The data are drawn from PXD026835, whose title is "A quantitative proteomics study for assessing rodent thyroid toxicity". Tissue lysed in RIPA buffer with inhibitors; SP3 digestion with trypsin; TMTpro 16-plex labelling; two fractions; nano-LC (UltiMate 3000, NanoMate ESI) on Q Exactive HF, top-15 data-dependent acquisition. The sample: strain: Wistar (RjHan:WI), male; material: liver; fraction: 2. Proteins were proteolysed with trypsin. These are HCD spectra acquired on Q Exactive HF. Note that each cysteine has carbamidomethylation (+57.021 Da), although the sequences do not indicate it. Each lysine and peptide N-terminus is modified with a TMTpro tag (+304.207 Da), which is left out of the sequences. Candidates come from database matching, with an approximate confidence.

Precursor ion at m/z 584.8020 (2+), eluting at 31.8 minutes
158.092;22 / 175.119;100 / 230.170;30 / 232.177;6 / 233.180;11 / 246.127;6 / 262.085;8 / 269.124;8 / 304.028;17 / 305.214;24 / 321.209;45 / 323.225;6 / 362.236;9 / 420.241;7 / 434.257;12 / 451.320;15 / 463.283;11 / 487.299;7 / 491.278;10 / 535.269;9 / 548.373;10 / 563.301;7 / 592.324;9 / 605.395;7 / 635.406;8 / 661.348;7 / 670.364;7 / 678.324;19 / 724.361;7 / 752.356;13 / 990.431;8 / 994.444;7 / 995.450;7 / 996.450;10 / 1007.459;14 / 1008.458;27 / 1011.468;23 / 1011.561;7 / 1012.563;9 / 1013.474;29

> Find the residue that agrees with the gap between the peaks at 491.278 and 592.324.
Delta = 101.046; match: threonine (T) (residue mass 101.048).

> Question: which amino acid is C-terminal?
Arginine, symbol R.

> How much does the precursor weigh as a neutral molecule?
First m/z − 1.00728, then × 2: 1167.589 Da.

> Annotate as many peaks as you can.
* 175.119 = y1 +R
* 678.324 = y5
* 362.236 = b1 +G
* 491.278 = b2 +E
* 592.324 = b3 +T
* 752.356 = b4 +C
* 158.092 = y1-NH3
* 463.283 = a2
* 724.361 = a4
* 305.214 = whole tag

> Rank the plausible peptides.
GETCLER (very high)

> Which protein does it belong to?
Peptide-N(4)-(N-acetyl-beta-glucosaminyl)asparagine amidase (Ngly1, Q5XI55), residues 467 to 473.

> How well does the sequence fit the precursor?
The expected m/z is 584.8012, making the error +1.4 ppm.

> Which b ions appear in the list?
b1, b2, b3 and b4.

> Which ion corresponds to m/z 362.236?
What appears at m/z 362.236 is b1, namely the first residue (G), charge 1+.